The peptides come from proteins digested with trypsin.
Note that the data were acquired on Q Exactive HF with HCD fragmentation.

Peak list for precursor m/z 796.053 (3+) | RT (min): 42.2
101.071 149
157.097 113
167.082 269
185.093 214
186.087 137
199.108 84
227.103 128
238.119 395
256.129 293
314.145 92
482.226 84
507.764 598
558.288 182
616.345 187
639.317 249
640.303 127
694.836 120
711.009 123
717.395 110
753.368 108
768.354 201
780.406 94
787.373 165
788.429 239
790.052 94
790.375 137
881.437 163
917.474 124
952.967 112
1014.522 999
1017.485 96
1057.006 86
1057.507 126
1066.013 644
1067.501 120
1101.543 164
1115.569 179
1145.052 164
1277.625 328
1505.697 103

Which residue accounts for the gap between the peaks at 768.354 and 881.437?
The difference is 113.083, which corresponds to leucine or isoleucine (L/I), residue mass 113.084.

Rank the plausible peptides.
PSAPESAQLSSSETPEATPRESK, probability 0.99

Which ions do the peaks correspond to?
101.071 = Q immonium, 157.097 = a2, 167.082 = b2-H2O, 185.093 = b2, 199.108 = TP internal, 227.103 = PE internal, 238.119 = b3-H2O, 256.129 = b3, 482.226 = b5, 507.764 = y9^2+, 558.288 = y10^2+, 616.345 = y5, 640.303 = b7, 711.009 = y20^3+, 717.395 = y6, 753.368 = y14^2+, 768.354 = b8, 788.429 = y7, 790.052 = parent-H2O^3+, 790.375 = parent-NH3^3+, 881.437 = b9, 917.474 = y8, 952.967 = y18^2+, 1014.522 = y9, 1017.485 = y19^2+, 1057.006 = y20-H2O^2+, 1057.507 = y20-NH3^2+, 1066.013 = y20^2+, 1101.543 = y21^2+, 1115.569 = y10, 1145.052 = y22^2+, 1505.697 = y14